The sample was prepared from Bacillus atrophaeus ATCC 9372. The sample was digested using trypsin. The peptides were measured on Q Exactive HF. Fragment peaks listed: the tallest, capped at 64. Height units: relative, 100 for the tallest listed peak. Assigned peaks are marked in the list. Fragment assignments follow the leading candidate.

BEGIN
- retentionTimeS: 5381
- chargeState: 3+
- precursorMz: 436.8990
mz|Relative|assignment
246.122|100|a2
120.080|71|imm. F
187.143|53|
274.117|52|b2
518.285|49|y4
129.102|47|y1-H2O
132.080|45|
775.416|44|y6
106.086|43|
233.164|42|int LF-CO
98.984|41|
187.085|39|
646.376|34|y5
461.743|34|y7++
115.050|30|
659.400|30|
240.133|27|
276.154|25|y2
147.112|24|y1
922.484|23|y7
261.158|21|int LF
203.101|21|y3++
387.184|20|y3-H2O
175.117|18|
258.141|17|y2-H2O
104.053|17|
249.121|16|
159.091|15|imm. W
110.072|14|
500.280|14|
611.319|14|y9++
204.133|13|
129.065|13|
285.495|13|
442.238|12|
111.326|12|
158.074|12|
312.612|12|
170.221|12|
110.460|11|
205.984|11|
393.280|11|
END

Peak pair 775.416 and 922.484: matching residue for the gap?
A difference of 147.068 is observed; it matches phenylalanine (F), residue mass 147.068.

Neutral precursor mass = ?
Multiplying (m/z − 1.00728) by 3 gives a neutral mass of 1307.675 Da.

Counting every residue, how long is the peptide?
Peptide length = 10 residues.

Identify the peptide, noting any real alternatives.
#1 SWLFEKLEEK: 0.99